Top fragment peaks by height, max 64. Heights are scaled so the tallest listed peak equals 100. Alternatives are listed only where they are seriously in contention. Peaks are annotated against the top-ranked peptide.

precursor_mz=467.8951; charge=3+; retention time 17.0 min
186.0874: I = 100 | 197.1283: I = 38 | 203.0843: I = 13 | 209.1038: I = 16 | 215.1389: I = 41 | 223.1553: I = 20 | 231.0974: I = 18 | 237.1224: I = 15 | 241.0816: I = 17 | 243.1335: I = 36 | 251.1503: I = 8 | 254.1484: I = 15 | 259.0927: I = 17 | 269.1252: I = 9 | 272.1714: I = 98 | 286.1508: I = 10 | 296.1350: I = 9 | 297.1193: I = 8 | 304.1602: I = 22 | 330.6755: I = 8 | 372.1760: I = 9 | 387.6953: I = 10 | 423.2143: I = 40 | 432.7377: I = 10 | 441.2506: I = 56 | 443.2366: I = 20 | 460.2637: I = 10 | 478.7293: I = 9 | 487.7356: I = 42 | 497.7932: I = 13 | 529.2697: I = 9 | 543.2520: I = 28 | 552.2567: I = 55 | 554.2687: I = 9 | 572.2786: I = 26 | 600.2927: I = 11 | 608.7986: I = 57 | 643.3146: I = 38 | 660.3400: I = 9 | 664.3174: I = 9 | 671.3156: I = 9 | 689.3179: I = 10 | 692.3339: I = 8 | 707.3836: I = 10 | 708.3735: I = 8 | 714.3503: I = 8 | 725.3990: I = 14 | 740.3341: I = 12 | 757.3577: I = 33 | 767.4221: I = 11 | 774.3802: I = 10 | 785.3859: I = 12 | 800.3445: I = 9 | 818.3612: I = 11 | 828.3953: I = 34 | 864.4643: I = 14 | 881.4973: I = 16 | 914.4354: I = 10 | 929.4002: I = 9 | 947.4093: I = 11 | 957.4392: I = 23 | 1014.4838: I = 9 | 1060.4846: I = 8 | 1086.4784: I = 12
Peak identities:
186.0874: b2
215.1389: int. LE-CO
231.0974: int. EE-CO
241.0816: int. EE-H2O
243.1335: int. LE
259.0927: int. EE
286.1508: y2-H2O
304.1602: y2
330.6755: y5^2+
372.1760: int. LEE
387.6953: y6^2+
423.2143: y7^2+
443.2366: y3-NH3
460.2637: y3
478.7293: y8-H2O^2+
487.7356: y8^2+
543.2520: y9-H2O^2+
552.2567: y9^2+
572.2786: y4-NH3
600.2927: y10-NH3^2+
608.7986: y10^2+
643.3146: y5-NH3
660.3400: y5
664.3174: y11-NH3^2+
757.3577: y6-NH3
774.3802: y6
828.3953: y7-NH3
957.4392: y8-NH3
1086.4784: y9-NH3
Sequence: GQLEEANAERER
Chance of being right: 0.99
Modified residues: none; Formula: C55H92N20O23; Calculated mass: 1400.6644 Da; Error: -0.7 ppm; Bond coverage: 8 of 11; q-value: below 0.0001; Measured neutral mass: 1400.663 Da; Residues whose order the peaks leave open: G1-Q2, A8-E9, E11-R12

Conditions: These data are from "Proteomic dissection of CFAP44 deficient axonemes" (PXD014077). The sample was obtained from Leishmania mexicana MHOM/GT/2001/U1103. Experimental condition: strain: MHOM/GT/2001/U1103 Cas9 T7; material: flagellar skeletons (axonemes) of promastigotes; genotype: parental (Cas9 T7); extract: detergent- and salt-insoluble flagellar skeleton fraction. Digestion of the proteins employed trypsin. Setup: Q Exactive, HCD.